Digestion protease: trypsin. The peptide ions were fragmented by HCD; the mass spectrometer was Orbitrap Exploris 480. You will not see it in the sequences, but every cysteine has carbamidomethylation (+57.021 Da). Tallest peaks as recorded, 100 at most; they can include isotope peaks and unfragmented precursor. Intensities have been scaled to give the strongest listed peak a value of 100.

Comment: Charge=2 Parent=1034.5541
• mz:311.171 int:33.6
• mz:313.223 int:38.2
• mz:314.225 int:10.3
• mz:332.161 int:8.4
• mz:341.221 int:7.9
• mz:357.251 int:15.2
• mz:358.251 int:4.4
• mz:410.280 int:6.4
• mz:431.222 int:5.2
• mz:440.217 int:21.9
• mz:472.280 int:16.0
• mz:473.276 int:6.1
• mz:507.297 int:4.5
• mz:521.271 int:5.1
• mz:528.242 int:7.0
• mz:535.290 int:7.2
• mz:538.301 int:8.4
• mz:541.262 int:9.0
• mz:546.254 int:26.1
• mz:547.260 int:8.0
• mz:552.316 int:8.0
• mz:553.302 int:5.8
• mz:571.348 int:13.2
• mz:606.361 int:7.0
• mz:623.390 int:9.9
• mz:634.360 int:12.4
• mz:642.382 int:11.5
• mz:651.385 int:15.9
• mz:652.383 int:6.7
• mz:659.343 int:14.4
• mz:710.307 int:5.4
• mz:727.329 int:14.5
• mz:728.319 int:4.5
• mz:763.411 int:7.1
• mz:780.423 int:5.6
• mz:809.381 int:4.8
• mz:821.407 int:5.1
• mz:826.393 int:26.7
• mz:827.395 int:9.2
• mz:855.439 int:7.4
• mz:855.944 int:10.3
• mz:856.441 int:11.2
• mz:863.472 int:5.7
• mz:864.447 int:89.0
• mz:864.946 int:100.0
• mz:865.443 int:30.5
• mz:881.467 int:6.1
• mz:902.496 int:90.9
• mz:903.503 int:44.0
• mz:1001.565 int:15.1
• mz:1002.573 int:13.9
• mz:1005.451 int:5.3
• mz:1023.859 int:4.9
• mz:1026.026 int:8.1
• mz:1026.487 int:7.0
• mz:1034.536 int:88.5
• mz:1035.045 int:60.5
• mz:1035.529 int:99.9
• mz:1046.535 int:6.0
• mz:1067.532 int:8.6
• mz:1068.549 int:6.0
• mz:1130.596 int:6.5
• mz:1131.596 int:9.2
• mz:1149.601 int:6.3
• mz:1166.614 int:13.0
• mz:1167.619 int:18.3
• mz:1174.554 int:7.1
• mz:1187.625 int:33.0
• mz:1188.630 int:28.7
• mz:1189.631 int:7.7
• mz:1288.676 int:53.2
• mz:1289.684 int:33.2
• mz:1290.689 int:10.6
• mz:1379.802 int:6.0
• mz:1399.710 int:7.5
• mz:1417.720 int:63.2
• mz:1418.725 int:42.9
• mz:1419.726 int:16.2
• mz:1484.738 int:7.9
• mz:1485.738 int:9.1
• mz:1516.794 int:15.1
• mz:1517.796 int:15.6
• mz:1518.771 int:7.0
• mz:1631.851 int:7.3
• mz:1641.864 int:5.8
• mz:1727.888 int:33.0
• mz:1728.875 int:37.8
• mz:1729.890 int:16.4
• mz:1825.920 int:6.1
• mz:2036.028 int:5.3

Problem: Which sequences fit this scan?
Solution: LGGLPNVETGEVPYAVDIPK (99%)

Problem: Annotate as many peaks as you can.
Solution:
311.171,PNV internal
313.223,a4
314.225,a4 iso1
332.161,PYA internal
341.221,b4
357.251,y3
358.251,y3 iso1
440.217,PNVE internal
472.280,y4
535.290,b6-NH3
541.262,PNVET internal
546.254,PYAVD internal
547.260,PYAVD internal iso1
552.316,b6
571.348,y5
623.390,a7
634.360,b7-NH3
642.382,y6
651.385,b7
652.383,b7 iso1
659.343,PYAVDI internal
763.411,b8-NH3
780.423,b8
855.439,y16-H2O^2
855.944,y16-NH3^2
856.441,y16-NH3^2 iso1
863.472,b9-H2O
864.447,y16^2
864.946,y16^2 iso1
865.443,y16^2 iso2
881.467,b9
902.496,y8
903.503,y8 iso1
1001.565,y9
1002.573,y9 iso1
1026.026,precursor-NH3^2
1067.532,b11
1130.596,y10
1131.596,y10 iso1
1166.614,b12
1167.619,b12 iso1
1187.625,y11
1188.630,y11 iso1
1189.631,y11 iso2
1288.676,y12
1289.684,y12 iso1
1290.689,y12 iso2
1399.710,y13-H2O
1417.720,y13
1418.725,y13 iso1
1419.726,y13 iso2
1516.794,y14
1517.796,y14 iso1
1727.888,y16

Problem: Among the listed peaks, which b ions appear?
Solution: b4, b6, b7, b8, b9, b11 and b12.

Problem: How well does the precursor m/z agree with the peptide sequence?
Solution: The m/z calculates to 1034.5517, so the error is +2.3 ppm.